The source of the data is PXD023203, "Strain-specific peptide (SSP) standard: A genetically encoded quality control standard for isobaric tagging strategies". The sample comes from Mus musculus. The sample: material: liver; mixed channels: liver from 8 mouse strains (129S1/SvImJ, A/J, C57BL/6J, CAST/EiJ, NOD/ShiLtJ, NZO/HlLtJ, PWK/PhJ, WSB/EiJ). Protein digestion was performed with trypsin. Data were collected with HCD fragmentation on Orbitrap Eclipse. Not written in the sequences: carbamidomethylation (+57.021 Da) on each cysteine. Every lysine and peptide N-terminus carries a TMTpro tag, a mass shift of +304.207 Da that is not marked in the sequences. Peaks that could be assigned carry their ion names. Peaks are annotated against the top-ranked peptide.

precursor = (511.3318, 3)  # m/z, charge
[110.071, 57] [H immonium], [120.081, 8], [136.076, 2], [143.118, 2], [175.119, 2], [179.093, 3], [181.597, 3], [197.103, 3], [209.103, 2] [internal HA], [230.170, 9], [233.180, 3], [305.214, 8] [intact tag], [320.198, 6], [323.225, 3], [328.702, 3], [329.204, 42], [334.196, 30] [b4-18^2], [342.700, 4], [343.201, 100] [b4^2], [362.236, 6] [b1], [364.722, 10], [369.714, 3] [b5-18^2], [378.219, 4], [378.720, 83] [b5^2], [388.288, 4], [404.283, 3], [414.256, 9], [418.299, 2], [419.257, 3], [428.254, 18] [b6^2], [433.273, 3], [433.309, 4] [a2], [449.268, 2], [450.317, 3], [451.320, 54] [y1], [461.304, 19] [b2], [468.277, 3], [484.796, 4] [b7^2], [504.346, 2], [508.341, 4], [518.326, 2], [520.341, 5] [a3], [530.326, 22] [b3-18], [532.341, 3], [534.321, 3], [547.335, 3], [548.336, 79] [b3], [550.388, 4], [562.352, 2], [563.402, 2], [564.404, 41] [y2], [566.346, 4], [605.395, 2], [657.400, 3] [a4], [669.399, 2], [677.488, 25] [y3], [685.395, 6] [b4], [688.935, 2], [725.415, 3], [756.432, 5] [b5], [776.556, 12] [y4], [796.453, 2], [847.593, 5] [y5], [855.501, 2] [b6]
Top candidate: GVSHAVLLK
Probability: 99%
Also possible: n/a
PTMs: only the fixed ones; Formula: C58[13C]14H124N14[15N]4O17; Calculated mass: 1530.9743 Da; Error: -0.5 ppm; Matched intensity: 77%; Cleavages seen: 8 of 8; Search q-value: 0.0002; Neutral mass: 1530.974 Da; Order not fixed by the main ion series: none